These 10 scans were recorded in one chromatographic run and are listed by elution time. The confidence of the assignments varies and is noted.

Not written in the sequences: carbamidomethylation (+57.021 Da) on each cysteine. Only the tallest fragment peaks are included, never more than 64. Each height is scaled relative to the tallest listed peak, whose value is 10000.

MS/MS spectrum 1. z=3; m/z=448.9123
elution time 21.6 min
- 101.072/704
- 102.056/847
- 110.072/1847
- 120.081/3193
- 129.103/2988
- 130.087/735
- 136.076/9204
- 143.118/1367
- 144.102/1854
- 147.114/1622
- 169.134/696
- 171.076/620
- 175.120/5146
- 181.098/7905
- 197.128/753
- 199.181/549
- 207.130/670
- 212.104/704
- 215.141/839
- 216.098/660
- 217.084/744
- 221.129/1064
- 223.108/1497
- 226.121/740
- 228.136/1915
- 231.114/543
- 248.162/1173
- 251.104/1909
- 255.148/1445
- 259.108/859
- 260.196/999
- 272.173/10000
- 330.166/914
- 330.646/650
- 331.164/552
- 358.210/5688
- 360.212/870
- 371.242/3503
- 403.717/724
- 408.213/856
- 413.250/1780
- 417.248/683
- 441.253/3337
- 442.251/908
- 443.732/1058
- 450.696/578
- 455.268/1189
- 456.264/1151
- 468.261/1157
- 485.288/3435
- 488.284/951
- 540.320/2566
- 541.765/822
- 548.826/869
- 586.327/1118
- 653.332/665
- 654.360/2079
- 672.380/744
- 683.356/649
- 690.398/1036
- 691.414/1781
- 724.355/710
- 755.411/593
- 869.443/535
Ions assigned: 102.056 -> imm(E) | 120.081 -> imm(F) | 175.120 -> y1 | 223.108 -> b4-NH3 2+ | 371.242 -> y3 | 442.251 -> y9 2+ | 672.380 -> y6
Peptide matches:
- KGEFPGGLMGPVR, probable
Monoisotopic mass: 1343.7020 Da
Protein match: Ubiquitin carboxyl-terminal hydrolase 34 (USP34, Q70CQ2)
Location: 1268-1280

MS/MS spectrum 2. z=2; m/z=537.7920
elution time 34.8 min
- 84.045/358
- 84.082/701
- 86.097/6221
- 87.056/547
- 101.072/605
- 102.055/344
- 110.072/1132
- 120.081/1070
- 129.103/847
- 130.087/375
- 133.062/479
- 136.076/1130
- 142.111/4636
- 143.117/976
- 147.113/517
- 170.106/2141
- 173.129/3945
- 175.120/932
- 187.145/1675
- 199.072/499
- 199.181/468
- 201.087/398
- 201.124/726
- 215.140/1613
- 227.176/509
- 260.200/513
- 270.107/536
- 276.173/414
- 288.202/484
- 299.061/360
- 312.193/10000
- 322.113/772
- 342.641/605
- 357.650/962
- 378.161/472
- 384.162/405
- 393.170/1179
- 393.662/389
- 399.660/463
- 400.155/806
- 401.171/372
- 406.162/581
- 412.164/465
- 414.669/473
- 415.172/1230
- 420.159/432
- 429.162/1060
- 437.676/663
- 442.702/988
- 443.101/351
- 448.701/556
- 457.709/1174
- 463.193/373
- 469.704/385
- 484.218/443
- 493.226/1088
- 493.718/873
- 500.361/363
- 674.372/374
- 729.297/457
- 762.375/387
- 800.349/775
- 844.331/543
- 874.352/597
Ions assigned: 84.045 -> imm(E-H2O) | 84.082 -> imm(K-NH3) | 86.097 -> imm(L/I) | 102.055 -> imm(E) | 129.103 -> y1-H2O | 130.087 -> y1-NH3 | 147.113 -> y1 | 199.072 -> b2-H2O | 270.107 -> b3-H2O | 674.372 -> y6
Peptide matches:
- DTALLEDLGK, possible

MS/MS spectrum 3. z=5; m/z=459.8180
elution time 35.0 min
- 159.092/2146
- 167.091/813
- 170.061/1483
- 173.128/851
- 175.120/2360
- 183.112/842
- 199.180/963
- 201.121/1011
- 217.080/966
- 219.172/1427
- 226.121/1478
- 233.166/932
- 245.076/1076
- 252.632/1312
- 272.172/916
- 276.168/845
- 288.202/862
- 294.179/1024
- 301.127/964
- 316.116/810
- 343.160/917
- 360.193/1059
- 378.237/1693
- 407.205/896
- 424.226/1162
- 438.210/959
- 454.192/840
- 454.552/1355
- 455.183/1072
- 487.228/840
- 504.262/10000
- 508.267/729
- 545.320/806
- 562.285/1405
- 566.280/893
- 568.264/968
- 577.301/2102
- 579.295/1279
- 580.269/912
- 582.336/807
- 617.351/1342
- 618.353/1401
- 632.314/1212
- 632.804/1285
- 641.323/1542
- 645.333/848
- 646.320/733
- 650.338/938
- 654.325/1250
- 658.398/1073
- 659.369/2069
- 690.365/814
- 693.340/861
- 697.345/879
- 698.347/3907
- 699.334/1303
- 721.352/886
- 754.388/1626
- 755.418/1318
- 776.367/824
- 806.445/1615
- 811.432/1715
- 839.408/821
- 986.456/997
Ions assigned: 159.092 -> imm(W) | 276.168 -> y2-H2O | 294.179 -> y2 | 301.127 -> b2 | 508.267 -> y4 | 645.333 -> y5 | 654.325 -> y11 2+ | 776.367 -> y13 2+ | 839.408 -> y7
Peptide matches:
- WNNTPMDEALHFGHHDVFK, probable
Monoisotopic mass: 2294.0327 Da
Protein match: Glutaminase kidney isoform, mitochondrial (GLS, O94925)
Location: 619-637

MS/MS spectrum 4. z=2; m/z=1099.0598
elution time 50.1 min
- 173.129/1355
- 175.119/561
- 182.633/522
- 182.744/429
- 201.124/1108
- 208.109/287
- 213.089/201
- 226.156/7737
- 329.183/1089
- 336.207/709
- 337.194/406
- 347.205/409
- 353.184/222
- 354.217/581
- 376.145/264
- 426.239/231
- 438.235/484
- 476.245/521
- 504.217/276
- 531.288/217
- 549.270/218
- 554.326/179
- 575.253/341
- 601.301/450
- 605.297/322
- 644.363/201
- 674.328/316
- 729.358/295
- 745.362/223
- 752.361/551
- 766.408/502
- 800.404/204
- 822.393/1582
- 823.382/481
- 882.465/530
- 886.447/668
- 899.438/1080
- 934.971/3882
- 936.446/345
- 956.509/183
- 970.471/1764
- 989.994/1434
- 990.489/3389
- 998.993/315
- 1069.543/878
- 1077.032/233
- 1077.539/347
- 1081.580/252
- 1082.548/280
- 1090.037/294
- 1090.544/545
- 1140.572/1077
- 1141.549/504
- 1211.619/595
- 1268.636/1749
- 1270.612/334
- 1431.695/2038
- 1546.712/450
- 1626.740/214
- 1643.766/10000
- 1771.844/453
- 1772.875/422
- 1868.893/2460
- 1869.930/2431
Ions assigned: 173.129 -> a2 | 175.119 -> y1 | 201.124 -> b2 | 213.089 -> int(PD) | 226.156 -> int(PK) | 329.183 -> b3 | 347.205 -> y3 | 354.217 -> int(QPK) | 426.239 -> b4 | 438.235 -> int(PKPD) | 476.245 -> y4 | 554.326 -> b5 | 601.301 -> int(PKPDY) | 605.297 -> y5 | 752.361 -> y6 | 766.408 -> b7 | 822.393 -> y15 2+ | 886.447 -> y16 2+ | 899.438 -> y7 | 934.971 -> y17 2+ | 970.471 -> y8 | 989.994 -> y18-H2O 2+ | 990.489 -> y18-NH3 2+ | 998.993 -> y18 2+ | 1069.543 -> y9 | 1090.037 -> precursor-H2O 2+ | 1090.544 -> precursor-NH3 2+ | 1140.572 -> y10 | 1211.619 -> y11 | 1268.636 -> y12 | 1431.695 -> y13 | 1546.712 -> y14 | 1626.740 -> y15-NH3 | 1643.766 -> y15 | 1771.844 -> y16 | 1868.893 -> y17
Peptide matches:
- TVQPKPDYGAAVAFFEETAR, confident
Monoisotopic mass: 2196.0851 Da
Protein match: Aminoacylase-1 (ACY1, Q03154)
Location: 24-43

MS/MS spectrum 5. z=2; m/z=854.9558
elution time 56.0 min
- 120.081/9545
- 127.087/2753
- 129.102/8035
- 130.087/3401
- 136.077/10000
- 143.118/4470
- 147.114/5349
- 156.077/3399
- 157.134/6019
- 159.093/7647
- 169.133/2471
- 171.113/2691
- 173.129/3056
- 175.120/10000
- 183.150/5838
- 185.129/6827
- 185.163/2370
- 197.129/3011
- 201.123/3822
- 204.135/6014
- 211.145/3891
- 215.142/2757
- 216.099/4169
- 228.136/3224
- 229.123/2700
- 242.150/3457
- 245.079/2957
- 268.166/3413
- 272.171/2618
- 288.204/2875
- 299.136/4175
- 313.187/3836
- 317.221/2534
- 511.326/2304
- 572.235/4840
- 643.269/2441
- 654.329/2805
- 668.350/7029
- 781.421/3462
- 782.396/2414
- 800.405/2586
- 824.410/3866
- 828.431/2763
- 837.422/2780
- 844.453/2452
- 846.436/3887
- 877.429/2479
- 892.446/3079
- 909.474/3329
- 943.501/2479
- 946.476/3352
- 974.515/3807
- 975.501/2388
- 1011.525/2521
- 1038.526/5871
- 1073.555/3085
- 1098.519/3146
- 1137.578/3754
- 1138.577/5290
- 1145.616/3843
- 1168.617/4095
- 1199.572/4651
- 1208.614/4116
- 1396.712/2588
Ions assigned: 120.081 -> imm(F) | 129.102 -> y1-H2O | 130.087 -> y1-NH3 | 147.114 -> y1 | 157.134 -> a2 | 185.129 -> b2 | 204.135 -> y2 | 313.187 -> b3 | 317.221 -> y3 | 668.350 -> y6 | 781.421 -> y7 | 782.396 -> b8-H2O | 800.405 -> b8 | 846.436 -> precursor-NH3 2+ | 892.446 -> y8-NH3 | 909.474 -> y8 | 1038.526 -> y9 | 1137.578 -> y10 | 1138.577 -> y10 iso1 | 1208.614 -> y11 | 1396.712 -> y13
Peptide matches:
- ALQSTAVEQIGM[Oxidation]FLGK, confident
Monoisotopic mass: 1707.8866 Da
Protein match: Atypical kinase COQ8A, mitochondrial (COQ8A, Q8NI60)
Location: 42-57

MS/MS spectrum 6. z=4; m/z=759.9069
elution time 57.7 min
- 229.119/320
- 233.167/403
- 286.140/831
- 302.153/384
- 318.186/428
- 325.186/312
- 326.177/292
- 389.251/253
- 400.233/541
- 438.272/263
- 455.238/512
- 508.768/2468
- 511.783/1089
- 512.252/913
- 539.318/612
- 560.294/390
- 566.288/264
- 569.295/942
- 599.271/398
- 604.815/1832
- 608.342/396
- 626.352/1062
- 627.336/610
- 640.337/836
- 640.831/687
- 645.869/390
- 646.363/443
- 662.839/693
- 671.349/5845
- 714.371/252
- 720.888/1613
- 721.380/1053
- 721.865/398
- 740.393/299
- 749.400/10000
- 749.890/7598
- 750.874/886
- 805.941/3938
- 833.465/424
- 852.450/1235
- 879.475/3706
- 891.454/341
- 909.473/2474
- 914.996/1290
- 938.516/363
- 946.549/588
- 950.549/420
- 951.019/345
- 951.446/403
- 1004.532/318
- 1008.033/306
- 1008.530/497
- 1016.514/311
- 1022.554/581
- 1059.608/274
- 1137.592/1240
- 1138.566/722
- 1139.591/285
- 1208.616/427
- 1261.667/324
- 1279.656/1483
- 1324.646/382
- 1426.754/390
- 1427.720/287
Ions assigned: 229.119 -> int(LD) | 286.140 -> int(TSP) | 400.233 -> y4 | 438.272 -> b4 | 455.238 -> int(SNRP) | 508.768 -> y10 2+ | 539.318 -> b5 | 566.288 -> y11 2+ | 608.342 -> b6-H2O | 626.352 -> b6 | 662.839 -> y13-NH3 2+ | 671.349 -> y13 2+ | 720.888 -> y14 2+ | 740.393 -> y7-NH3 | 749.400 -> y15 2+ | 805.941 -> y16 2+ | 852.450 -> b8 | 879.475 -> y17 2+ | 891.454 -> b9-H2O | 909.473 -> b9 | 914.996 -> y18 2+ | 1004.532 -> b10-H2O | 1008.033 -> y20 2+ | 1008.530 -> y20 2+ iso1 | 1016.514 -> y10 | 1022.554 -> b10 | 1137.592 -> b11 | 1208.616 -> b12 | 1261.667 -> b13-H2O | 1279.656 -> b13 | 1324.646 -> y13-NH3 | 1426.754 -> b14
Peptide matches:
- LPVQTSPEGLDAAFIGVPLDTGTSNRPGAR, likely
- PLVQTSPEGLDAAFIGVPLDTGTSNRPGAR, unlikely

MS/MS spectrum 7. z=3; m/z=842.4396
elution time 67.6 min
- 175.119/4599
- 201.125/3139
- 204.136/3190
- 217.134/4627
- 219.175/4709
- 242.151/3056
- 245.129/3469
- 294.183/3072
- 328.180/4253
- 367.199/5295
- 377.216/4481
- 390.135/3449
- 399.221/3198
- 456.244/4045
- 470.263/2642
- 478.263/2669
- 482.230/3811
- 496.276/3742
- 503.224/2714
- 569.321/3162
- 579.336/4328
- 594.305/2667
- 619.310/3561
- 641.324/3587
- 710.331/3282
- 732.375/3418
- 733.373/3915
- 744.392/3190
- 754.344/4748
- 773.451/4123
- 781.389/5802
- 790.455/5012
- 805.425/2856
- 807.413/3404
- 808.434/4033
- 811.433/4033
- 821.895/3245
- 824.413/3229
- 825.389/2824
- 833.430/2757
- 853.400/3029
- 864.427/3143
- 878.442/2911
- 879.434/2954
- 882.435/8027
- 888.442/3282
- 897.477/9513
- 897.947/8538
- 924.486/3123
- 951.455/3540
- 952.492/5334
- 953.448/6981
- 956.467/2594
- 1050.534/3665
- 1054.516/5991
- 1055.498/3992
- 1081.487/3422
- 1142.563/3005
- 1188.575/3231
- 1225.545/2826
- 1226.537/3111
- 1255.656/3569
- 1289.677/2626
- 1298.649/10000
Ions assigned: 204.136 -> y2 | 242.151 -> int(IAG) | 294.183 -> int(PPV) | 328.180 -> b3 | 367.199 -> y3 | 399.221 -> b4 | 456.244 -> b5 | 482.230 -> y4 | 496.276 -> int(PPVTT) | 569.321 -> b6 | 710.331 -> y6 | 733.373 -> y21 3+ | 811.433 -> b8-H2O | 882.435 -> y8 | 888.442 -> y17-H2O 2+ | 953.448 -> y9 | 1054.516 -> y10 | 1298.649 -> y12
Peptide matches:
- VDIAGIYPPVTTPFTATAEVDYGK, confident
Monoisotopic mass: 2524.2737 Da
Protein match: 4-hydroxy-2-oxoglutarate aldolase, mitochondrial (HOGA1, Q86XE5)
Location: 33-56

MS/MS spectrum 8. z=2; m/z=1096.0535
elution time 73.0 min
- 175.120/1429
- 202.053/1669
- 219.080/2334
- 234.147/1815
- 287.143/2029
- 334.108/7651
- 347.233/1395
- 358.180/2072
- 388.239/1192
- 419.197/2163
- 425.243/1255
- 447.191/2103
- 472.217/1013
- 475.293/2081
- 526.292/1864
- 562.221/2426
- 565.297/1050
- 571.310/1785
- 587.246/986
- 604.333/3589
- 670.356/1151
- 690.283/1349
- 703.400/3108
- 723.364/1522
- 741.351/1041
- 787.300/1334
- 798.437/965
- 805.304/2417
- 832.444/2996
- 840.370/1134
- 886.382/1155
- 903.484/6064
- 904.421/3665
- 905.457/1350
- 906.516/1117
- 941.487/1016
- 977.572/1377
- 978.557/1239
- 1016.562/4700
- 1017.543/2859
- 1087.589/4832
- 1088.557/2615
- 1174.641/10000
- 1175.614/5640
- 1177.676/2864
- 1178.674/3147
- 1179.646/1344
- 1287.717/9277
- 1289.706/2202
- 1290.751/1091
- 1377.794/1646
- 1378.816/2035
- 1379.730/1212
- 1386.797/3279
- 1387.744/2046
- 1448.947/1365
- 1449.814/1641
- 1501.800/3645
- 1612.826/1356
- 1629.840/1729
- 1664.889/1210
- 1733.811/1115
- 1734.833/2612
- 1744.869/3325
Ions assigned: 219.080 -> b2 | 234.147 -> y2 | 334.108 -> b3 | 347.233 -> y3 | 419.197 -> a4 | 447.191 -> b4 | 475.293 -> y4 | 562.221 -> b5 | 604.333 -> y5 | 690.283 -> b6 | 703.400 -> y6 | 787.300 -> b7-H2O | 805.304 -> b7 | 832.444 -> y7 | 903.484 -> y8 | 1016.562 -> y9 | 1087.589 -> y10 | 1174.641 -> y11 | 1287.717 -> y12 | 1386.797 -> y13 | 1501.800 -> y14 | 1612.826 -> y15-NH3 | 1629.840 -> y15 | 1744.869 -> y16
Peptide matches:
- AM[Oxidation]DLDQDVLSALAEVEQLSK, confident
Monoisotopic mass: 2190.0726 Da
Protein match: Laminin subunit beta-1 (LAMB1, P07942)
Location: 1444-1463

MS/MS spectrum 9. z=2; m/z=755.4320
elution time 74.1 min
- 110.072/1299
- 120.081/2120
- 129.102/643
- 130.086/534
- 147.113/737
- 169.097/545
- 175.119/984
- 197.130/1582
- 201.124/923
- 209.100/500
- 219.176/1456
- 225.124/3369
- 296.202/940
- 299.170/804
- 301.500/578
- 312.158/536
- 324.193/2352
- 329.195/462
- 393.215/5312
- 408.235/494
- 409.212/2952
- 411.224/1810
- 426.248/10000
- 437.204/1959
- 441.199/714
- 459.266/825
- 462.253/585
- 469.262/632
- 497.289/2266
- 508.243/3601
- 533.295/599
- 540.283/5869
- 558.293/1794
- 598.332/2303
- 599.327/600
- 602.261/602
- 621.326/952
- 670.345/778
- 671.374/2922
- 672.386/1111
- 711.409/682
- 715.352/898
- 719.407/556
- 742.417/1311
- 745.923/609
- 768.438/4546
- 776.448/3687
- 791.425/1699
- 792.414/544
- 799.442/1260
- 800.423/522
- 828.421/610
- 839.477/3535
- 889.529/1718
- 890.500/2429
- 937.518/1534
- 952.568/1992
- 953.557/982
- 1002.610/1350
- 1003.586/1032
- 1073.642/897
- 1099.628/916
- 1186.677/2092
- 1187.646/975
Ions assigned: 120.081 -> imm(F) | 175.119 -> y1 | 409.212 -> a4 | 437.204 -> b4 | 459.266 -> y4 | 508.243 -> b5 | 621.326 -> b6 | 776.448 -> y7 | 791.425 -> b8 | 889.529 -> y8 | 1002.610 -> y9 | 1073.642 -> y10
Peptide matches:
- [Gln->pyro-Glu]-QPDIALLGFLGVQR, confident
Monoisotopic mass: 1508.8351 Da
Protein match: Alsin (ALS2, Q96Q42)
Location: 1514-1527

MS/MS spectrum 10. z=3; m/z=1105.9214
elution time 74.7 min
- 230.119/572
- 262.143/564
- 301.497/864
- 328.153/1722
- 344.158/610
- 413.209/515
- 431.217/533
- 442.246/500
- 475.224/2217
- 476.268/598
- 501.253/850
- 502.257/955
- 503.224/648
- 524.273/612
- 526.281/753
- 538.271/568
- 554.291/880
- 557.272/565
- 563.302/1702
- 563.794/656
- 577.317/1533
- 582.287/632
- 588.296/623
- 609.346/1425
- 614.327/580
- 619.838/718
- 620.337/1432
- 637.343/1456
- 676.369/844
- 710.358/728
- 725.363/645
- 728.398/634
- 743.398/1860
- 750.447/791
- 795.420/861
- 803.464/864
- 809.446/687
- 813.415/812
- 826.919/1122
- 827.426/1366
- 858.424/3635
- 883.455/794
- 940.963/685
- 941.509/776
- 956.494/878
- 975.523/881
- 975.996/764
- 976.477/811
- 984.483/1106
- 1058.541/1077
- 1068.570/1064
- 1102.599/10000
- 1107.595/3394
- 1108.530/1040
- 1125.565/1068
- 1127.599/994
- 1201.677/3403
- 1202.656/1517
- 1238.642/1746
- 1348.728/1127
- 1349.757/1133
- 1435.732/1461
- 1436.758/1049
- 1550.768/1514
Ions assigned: 262.143 -> y2 | 413.209 -> b4-H2O | 431.217 -> b4 | 476.268 -> y4 | 502.257 -> b5 | 554.291 -> b11-H2O 2+ | 563.302 -> b11 2+ | 577.317 -> y5 | 619.838 -> b12 2+ | 676.369 -> b13 2+ | 743.398 -> b7 | 826.919 -> b16 2+ | 827.426 -> b16 2+ iso1 | 858.424 -> b8 | 883.455 -> b17 2+ | 940.963 -> b18 2+ | 975.996 -> b19-NH3 2+ | 984.483 -> b19 2+ | 1068.570 -> b10 | 1102.599 -> y10 | 1125.565 -> b11 | 1201.677 -> y11 | 1238.642 -> b12 | 1348.728 -> y12 | 1550.768 -> y14
Peptide matches:
- GHHVAQLDPLGILDADLDSFVPSDLITTIDK, confident
Monoisotopic mass: 3314.7034 Da
Protein match: 2-oxoglutarate dehydrogenase-like, mitochondrial (OGDHL, Q9ULD0)
Location: 128-158

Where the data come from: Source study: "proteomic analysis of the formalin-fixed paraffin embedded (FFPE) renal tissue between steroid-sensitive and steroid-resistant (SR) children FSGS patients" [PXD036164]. Taxon: Homo sapiens. Sample conditions: material: kidney biopsy, formalin-fixed paraffin-embedded; clinical group: focal segmental glomerulosclerosis (children). Peptides were generated by digestion with trypsin. Acquired on Q Exactive HF with HCD.